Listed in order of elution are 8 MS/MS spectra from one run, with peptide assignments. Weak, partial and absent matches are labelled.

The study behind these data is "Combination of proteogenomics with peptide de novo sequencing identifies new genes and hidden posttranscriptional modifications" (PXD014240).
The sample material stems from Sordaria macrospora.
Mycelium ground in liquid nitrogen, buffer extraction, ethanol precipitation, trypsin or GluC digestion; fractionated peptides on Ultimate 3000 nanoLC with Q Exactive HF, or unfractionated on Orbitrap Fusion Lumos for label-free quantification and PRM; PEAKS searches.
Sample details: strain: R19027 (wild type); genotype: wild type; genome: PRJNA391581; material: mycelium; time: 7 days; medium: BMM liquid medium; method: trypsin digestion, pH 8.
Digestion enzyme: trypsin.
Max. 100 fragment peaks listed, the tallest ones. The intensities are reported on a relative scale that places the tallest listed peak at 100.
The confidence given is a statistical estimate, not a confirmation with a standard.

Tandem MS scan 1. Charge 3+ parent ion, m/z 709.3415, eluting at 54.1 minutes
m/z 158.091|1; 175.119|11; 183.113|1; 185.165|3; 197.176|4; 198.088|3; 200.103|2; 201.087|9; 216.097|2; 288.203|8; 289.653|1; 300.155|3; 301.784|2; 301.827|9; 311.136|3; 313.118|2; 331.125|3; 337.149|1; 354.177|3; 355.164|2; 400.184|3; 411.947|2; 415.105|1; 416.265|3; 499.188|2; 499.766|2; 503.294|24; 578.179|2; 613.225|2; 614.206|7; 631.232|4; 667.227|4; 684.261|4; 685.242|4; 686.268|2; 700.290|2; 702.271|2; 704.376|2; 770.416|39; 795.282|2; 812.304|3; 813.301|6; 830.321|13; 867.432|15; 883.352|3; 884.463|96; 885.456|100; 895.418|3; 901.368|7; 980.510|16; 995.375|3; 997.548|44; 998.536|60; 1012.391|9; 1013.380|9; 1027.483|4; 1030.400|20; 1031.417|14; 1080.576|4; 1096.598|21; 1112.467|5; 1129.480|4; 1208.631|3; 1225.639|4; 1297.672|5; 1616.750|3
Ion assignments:
175.119  y1
288.203  y2
416.265  y3
503.294  y4
770.416  y7
884.463  y8
997.548  y9
1096.598  y10
1225.639  y11
216.097  b3
331.125  b4
631.232  b7
702.271  b8
830.321  b9
901.368  b10
1030.400  b11
1129.480  b12
158.091  y1-NH3
867.432  y8-NH3
980.510  y9-NH3
1208.631  y11-NH3
704.376  y13-NH3(2+)
198.088  b3-H2O
313.118  b4-H2O
613.225  b7-H2O
614.206  b7-NH3
684.261  b8-H2O
685.242  b8-NH3
812.304  b9-H2O
813.301  b9-NH3
883.352  b10-H2O
1012.391  b11-H2O
1013.380  b11-NH3
1112.467  b12-NH3
200.103  internal AQ
201.087  internal EA
300.155  internal AEV
355.164  internal N[Ammonia-loss]GLS
400.184  internal EAQA
Interpretation: GSADGNEAQAEVLNN[Ammonia-loss]GLSQIR - 70%

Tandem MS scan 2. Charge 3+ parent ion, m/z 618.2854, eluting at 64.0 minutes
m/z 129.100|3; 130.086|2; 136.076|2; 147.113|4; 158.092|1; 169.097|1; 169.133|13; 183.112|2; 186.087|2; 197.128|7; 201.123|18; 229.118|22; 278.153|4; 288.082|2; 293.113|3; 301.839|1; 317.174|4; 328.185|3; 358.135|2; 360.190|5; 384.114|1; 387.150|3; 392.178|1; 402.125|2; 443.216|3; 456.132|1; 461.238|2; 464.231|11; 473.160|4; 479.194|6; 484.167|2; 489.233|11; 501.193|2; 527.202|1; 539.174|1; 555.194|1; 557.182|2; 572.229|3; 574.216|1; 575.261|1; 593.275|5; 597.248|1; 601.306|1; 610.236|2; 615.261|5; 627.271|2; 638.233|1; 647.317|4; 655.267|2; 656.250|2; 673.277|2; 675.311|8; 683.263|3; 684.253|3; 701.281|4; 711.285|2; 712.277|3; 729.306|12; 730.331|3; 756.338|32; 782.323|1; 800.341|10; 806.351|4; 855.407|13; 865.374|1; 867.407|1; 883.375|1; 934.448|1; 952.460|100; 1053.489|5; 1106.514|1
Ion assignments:
147.113  y1
278.153  y2
464.231  y3
593.275  y4
756.338  y5
855.407  y6
952.460  y7
229.118  b2
328.185  b3
443.216  b4
615.261  b6
729.306  b7
800.341  b8
130.086  y1-NH3
575.261  y4-H2O
934.448  y7-H2O
597.248  b6-H2O
712.277  b7-NH3
782.323  b8-H2O
883.375  b9-H2O
201.123  a2
158.092  internal NA-CO
169.133  internal PV-CO
186.087  internal NA
197.128  internal PV
288.082  internal N[Deamidated]GD
293.113  internal YE
358.135  internal GDNA
360.190  internal PVY
387.150  internal VN[Deamidated]GD
392.178  internal VYE
402.125  internal N[Deamidated]GDN
461.238  internal TPVY
479.194  internal YEW
489.233  internal PVYE
610.236  internal YEWM
675.311  internal PVYEW
806.351  internal PVYEWM
136.076  immonium Y
Interpretation: VEVN[Deamidated]GDNATPVYEWMK - 98%
Modifications: deamidation on N4
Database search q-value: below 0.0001
Order not shown by the fragments: V1-E2, G5-D6

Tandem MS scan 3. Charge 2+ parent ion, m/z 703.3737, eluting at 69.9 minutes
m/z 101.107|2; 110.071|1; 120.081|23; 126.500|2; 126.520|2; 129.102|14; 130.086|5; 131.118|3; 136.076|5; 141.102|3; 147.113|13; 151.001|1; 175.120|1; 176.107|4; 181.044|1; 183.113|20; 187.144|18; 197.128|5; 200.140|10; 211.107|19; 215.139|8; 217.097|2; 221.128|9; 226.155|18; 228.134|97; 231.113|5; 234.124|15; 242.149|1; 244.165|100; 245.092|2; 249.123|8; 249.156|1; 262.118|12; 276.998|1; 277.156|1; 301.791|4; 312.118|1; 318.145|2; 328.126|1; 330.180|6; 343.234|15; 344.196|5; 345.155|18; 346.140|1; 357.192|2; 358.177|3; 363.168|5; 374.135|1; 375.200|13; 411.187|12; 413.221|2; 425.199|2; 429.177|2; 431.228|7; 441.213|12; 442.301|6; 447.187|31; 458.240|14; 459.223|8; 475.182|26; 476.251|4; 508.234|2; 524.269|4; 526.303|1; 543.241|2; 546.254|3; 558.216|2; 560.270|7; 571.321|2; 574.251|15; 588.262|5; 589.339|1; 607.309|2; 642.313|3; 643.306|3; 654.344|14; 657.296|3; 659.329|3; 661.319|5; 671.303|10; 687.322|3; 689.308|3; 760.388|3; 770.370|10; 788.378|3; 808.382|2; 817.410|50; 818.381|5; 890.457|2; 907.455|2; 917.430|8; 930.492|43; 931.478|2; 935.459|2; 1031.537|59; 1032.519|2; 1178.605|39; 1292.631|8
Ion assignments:
147.113  y1
244.165  y2
343.234  y3
442.301  y4
654.344  y6
817.410  y7
930.492  y8
1031.537  y9
1178.605  y10
228.134  b2
375.200  b3
476.251  b4
589.339  b5
129.102  y1-H2O
130.086  y1-NH3
226.155  y2-H2O
211.107  b2-NH3
357.192  b3-H2O
358.177  b3-NH3
458.240  b4-H2O
459.223  b4-NH3
571.321  b5-H2O
200.140  a2
187.144  internal TL-CO
197.128  internal VP
215.139  internal TL
221.128  internal FT-CO
231.113  internal FT-H2O
234.124  internal NF-CO
249.123  internal FT
262.118  internal NF
277.156  internal LY
312.118  internal D[Dehydrated]DV
345.155  internal NFT-H2O
363.168  internal NFT
411.187  internal D[Dehydrated]DVV
475.182  internal YD[Dehydrated]DV
101.107  immonium K
120.081  immonium F
136.076  immonium Y
Interpretation: INFTLYD[Dehydrated]DVVPK - 45%; INFTLYDD[Dehydrated]VVPK - 45%
The doubt is over which residue is modified.

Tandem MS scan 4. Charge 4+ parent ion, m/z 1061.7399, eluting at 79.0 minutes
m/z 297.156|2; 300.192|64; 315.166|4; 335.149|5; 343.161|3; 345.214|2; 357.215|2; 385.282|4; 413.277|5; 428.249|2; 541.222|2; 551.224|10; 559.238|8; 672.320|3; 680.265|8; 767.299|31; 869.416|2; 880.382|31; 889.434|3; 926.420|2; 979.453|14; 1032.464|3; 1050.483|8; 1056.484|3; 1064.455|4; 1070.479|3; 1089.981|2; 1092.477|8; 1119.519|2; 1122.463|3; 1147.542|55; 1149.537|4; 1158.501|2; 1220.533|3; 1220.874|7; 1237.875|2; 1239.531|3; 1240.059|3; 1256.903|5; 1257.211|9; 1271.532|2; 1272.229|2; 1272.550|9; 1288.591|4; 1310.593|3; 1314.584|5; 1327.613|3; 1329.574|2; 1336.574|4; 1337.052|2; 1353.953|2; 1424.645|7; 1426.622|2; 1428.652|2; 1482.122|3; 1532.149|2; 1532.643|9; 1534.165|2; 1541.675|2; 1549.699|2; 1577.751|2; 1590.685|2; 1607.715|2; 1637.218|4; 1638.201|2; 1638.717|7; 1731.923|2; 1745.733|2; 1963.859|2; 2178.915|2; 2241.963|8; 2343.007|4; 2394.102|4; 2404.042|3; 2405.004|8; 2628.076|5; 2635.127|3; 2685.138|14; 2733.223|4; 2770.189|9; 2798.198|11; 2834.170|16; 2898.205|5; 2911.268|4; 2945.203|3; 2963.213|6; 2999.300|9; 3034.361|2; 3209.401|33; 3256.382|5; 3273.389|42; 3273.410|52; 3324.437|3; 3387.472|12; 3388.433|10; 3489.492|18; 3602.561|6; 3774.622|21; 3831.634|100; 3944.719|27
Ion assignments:
335.149  y2
551.224  y4
680.265  y5
767.299  y6
880.382  y7
979.453  y8
1050.483  y9
1147.542  y10
1310.593  y11
1424.645  y13
2241.963  y20
2405.004  y21
1271.532  y22(2+)
2834.170  y24
1532.149  y26(2+)
3273.410  y28
1637.218  y28(2+)
3388.433  y29
3489.492  y30
3602.561  y31
1220.533  y32(3+)
3774.622  y33
3831.634  y34
3944.719  y35
300.192  b3
413.277  b4
1032.464  y9-H2O
2770.189  y24-CH4SO
2945.203  y25-NH3
2999.300  y26-CH4SO
3256.382  y28-NH3
3324.437  y29-CH4SO
1963.859  y35-H2O(2+)
385.282  a4
343.161  internal IGN[Deamidated]G
1220.874  y32(3+) isotope
Interpretation: SVLIGN[Deamidated]GLTDPLTQYEHYRPM[Oxidation]AC[Carbamidomethyl]GEGGYPAVLSESEC[Carbamidomethyl]R - 85%; SVLIGNGLTDPLTQ[Deamidated]YEHYRPM[Oxidation]AC[Carbamidomethyl]GEGGYPAVLSESEC[Carbamidomethyl]R - 10%
The doubt is over which residue is modified.
Modifications: deamidation on N6, oxidation on M21, carbamidomethylation on C23 and carbamidomethylation on C37
Order not shown by the fragments: S1-L3, P11-L12, T13-Q14, Y15-E16, R19-E25, S35-E36, C37-R38

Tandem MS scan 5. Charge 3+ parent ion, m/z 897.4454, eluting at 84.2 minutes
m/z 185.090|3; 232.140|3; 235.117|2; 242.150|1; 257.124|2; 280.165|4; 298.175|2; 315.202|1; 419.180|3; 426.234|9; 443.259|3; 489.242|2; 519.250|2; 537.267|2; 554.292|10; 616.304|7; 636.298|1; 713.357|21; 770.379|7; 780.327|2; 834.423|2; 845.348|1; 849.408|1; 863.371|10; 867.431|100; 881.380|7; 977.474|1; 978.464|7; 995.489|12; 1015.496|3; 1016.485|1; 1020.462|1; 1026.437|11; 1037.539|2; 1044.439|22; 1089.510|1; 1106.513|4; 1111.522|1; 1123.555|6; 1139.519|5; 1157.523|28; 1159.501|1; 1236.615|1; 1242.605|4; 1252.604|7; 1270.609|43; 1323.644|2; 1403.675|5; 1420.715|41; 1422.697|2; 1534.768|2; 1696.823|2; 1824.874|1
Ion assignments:
232.140  y2
519.250  y5
616.304  y6
713.357  y7
770.379  y8
867.431  y9
995.489  y10
1123.555  y11
1420.715  y14
235.117  b2
780.327  b6
881.380  b7
1044.439  b8
1157.523  b9
1270.609  b10
977.474  y10-H2O
978.464  y10-NH3
489.242  y10-H2O(2+)
1106.513  y11-NH3
1403.675  y14-NH3
419.180  b3-H2O
863.371  b7-H2O
1026.437  b8-H2O
1139.519  b9-H2O
1252.604  b10-H2O
1242.605  a10
185.090  internal PS
242.150  internal LQ
257.124  internal QQ
280.165  internal LPS-H2O
298.175  internal LPS
426.234  internal PSLQ
554.292  internal PSLQQ
Interpretation: HPW[Oxidation]DDITYLLPSLQQPGPPGTEGR - 70%

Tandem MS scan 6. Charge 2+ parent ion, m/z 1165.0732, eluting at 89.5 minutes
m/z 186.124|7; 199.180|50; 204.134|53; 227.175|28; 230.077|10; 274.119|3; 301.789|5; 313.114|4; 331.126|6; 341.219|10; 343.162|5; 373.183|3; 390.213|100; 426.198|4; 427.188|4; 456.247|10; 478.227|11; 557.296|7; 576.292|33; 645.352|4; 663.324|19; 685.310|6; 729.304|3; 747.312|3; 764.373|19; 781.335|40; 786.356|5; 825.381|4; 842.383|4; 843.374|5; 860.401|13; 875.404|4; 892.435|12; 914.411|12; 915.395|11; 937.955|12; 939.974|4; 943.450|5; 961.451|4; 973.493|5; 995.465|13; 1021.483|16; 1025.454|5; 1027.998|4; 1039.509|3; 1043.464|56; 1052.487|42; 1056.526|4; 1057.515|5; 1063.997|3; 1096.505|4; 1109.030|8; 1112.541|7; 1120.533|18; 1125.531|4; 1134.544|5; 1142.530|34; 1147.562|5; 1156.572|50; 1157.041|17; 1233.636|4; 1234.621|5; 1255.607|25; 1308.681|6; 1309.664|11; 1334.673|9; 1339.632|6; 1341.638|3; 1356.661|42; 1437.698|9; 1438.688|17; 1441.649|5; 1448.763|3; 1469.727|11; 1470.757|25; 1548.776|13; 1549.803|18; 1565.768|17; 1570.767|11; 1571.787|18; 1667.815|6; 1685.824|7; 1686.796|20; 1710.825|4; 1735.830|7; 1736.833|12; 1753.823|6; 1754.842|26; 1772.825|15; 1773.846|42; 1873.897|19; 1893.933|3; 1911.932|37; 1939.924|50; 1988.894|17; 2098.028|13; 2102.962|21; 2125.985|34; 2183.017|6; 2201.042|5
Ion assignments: none made
Interpretation: unknown

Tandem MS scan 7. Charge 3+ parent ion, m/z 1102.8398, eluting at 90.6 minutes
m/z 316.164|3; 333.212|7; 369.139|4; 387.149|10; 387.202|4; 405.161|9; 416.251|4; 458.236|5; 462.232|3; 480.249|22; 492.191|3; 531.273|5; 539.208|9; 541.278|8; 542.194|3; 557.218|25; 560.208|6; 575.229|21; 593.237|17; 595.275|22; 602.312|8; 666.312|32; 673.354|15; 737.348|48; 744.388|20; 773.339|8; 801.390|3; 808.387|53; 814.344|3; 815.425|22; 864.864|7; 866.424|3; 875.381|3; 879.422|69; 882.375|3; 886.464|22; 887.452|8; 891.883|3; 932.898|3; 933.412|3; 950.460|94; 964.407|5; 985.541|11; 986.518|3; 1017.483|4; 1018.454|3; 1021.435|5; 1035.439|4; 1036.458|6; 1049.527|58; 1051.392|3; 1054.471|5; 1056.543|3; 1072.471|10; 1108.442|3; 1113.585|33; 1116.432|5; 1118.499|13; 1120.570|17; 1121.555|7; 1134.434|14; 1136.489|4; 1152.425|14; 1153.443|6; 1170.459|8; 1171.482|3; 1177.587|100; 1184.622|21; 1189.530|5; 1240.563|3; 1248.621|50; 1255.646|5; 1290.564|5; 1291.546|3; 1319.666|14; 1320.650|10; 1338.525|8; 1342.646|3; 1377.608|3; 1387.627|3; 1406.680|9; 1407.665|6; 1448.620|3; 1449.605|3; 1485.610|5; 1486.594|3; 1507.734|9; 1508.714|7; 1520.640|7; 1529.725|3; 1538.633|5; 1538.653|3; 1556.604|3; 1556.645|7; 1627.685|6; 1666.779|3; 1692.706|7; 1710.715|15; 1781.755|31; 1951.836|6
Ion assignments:
333.212  y3
480.249  y4
595.275  y5
666.312  y6
737.348  y7
808.387  y8
879.422  y9
950.460  y10
1049.527  y11
1120.570  y12
1177.587  y13
1248.621  y14
1319.666  y15
1406.680  y16
1507.734  y17
405.161  b4
492.191  b5
593.237  b6
1170.459  b11
1485.610  b14
1556.645  b15
1627.685  b16
416.251  y4-CH4SO
462.232  y4-H2O
531.273  y5-CH4SO
602.312  y6-CH4SO
673.354  y7-CH4SO
744.388  y8-CH4SO
815.425  y9-CH4SO
886.464  y10-CH4SO
1113.585  y13-CH4SO
1184.622  y14-CH4SO
387.149  b4-H2O
575.229  b6-H2O
773.339  b8-H3PO4
1051.392  b10-H2O
1072.471  b11-H3PO4
1240.563  b13-H3PO4
1387.627  b14-H3PO4
1538.633  b15-H2O
1529.725  b16-H3PO4
1710.715  b17-H2O
1781.755  b18-H2O
316.164  internal PAF
387.202  internal PAFA
458.236  internal PAFAA
Interpretation: STSESTPT[Phospho]PTTPAFAATATSAAGAVAAAAADM[Oxidation]SVK - 75%; STSESTPTPT[Phospho]TPAFAATATSAAGAVAAAAADM[Oxidation]SVK - 10%; STSESTPTPTT[Phospho]PAFAATATSAAGAVAAAAADM[Oxidation]SVK - 10%; STSEST[Phospho]PTPTTPAFAATATSAAGAVAAAAADM[Oxidation]SVK - 5%
The doubt is over which residue is modified.

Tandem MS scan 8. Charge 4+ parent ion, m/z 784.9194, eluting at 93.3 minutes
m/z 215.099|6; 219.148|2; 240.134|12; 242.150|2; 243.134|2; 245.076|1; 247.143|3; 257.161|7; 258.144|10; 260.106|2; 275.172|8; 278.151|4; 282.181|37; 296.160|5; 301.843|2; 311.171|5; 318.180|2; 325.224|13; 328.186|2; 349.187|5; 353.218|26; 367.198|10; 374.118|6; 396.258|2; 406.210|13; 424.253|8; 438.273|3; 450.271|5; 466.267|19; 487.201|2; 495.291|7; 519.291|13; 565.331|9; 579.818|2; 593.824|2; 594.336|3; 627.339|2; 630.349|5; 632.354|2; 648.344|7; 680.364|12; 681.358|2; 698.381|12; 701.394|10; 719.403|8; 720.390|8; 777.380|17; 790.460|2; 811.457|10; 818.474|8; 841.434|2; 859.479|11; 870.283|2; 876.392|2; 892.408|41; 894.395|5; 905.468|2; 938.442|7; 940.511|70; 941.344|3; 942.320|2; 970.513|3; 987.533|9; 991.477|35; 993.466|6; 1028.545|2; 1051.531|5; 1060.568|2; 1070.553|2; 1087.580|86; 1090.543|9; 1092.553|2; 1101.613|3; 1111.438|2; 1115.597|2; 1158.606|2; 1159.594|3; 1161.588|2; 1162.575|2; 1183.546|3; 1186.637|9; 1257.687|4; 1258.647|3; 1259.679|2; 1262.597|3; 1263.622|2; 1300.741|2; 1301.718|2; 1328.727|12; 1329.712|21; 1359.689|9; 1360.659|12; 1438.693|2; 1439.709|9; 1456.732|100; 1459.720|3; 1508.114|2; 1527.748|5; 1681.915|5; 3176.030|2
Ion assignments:
275.172  y2
406.210  y3
519.291  y4
648.344  y5
777.380  y6
892.408  y7
991.477  y8
1090.543  y9
1161.588  y10
1359.689  y12
1456.732  y13
1527.748  y14
627.339  b6
698.381  b7
811.457  b8
940.511  b9
1087.580  b10
1186.637  b11
593.824  b11(2+)
1257.687  b12
1328.727  b13
257.161  y2-H2O
258.144  y2-NH3
1439.709  y13-NH3
495.291  b5-NH3
680.364  b7-H2O
681.358  b7-NH3
1070.553  b10-NH3
219.148  internal FV-CO
240.134  internal AAP
242.150  internal VAA
243.134  internal LE
245.076  internal DE
247.143  internal FV
260.106  internal MQ
278.151  internal PPT-H2O
282.181  internal PAL
296.160  internal PPT
311.171  internal AAPA
318.180  internal FVA
353.218  internal APAL
367.198  internal APPT
374.118  internal DEE
450.271  internal PALAP
466.267  internal PPTAV
487.201  internal DEEL
565.331  internal PPTAVV
Interpretation: KLVGNN[Deamidated]ALEFVAAPALAPPTAVVDEELMQK - 90%; KLVGN[Deamidated]NALEFVAAPALAPPTAVVDEELMQK - 10%
The doubt is over which residue is modified.
Modifications: deamidation on N6
Order not shown by the fragments: K1-N6, P14-L16, P19-T20, Q29-K30